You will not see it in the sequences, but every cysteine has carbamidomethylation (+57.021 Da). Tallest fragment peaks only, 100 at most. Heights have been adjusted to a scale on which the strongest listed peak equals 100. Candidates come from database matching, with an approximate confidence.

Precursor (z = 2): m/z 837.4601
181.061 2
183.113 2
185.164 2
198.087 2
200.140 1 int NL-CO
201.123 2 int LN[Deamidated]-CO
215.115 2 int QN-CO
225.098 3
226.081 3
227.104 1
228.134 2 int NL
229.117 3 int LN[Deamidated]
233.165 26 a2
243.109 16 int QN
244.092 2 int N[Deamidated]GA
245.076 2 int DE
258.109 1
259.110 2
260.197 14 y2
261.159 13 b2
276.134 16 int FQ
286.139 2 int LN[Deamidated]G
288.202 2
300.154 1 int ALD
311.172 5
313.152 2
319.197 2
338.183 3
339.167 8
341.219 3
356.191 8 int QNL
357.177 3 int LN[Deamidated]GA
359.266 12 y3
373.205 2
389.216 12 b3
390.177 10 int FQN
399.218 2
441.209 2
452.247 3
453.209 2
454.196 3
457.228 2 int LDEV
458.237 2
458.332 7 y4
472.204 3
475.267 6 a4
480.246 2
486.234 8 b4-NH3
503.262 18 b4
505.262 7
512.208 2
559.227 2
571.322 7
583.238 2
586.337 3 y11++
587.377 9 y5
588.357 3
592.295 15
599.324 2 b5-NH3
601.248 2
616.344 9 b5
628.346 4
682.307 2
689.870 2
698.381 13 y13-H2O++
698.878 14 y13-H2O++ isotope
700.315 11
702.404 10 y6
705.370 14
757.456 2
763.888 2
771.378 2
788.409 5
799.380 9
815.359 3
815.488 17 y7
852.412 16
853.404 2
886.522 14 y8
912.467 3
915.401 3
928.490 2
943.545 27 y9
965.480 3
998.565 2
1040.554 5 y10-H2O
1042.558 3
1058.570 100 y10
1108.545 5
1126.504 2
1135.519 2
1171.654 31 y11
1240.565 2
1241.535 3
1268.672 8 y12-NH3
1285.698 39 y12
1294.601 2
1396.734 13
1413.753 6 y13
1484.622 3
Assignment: IFQNLN[Deamidated]GALDEVVLK - 70% / IFQNLDGALDEVVLK - 25%

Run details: Species: Homo sapiens. Sample conditions: run type: fraction series; material: cell lysate tryptic digest; method: 2D SCX-RP UHPLC-MS/MS, long gradients; fraction: SCX 10 mM salt step. The proteins had been digested by trypsin. The data were collected using HCD fragmentation.